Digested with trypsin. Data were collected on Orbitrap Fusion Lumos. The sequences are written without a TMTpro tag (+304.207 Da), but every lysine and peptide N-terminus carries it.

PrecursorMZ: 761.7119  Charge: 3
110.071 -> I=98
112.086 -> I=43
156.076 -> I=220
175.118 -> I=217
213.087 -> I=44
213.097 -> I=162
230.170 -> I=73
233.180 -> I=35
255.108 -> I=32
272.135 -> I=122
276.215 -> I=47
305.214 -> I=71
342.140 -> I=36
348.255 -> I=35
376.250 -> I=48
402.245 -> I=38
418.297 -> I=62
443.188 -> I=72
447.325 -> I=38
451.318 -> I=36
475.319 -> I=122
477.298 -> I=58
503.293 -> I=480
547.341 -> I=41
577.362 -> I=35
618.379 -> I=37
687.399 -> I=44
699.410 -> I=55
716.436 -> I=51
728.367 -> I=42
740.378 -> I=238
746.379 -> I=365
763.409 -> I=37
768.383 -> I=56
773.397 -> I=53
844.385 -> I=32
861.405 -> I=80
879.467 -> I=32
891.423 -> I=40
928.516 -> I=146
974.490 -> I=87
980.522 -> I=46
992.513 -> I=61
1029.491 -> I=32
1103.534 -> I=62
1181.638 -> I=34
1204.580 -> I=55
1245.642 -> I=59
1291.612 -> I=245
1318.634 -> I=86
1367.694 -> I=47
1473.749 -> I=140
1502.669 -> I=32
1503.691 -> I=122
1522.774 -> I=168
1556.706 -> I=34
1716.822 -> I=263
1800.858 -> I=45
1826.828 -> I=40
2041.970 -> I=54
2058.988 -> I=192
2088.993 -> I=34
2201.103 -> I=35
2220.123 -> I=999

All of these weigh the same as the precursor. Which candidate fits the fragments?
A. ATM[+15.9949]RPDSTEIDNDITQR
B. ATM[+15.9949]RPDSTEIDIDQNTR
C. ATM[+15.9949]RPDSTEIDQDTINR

Selected: C, ATM[+15.9949]RPDSTEIDQDTINR. Compare the matched b and y ions: 11 for A, 11 for B and 13 for C.

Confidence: 99%
Labelled peaks: 175.118 (y(1)); 402.245 (y(3)); 503.293 (y(4)); 746.379 (y(6)); 861.405 (y(7)); 974.490 (y(8)); 1103.534 (y(9)); 1204.580 (y(10)); 1291.612 (y(11)); 1503.691 (y(13)); 376.250 (b(1)); 477.298 (b(2)); 992.513 (b(6)); 272.135 (y(2)-NH3); 728.367 (y(6)-H2O); 844.385 (y(7)-NH3); 716.436 (b(4)-CH4SO); 763.409 (b(4)-NH3); 928.516 (b(6)-CH4SO); 1245.642 (b(9)-CH4SO); 1473.749 (b(11)-CH4SO); 348.255 (a(1)); 740.378 (precursor-CH4SO 3+); 112.086 (immonium R-NH3); 305.214 (tag ion)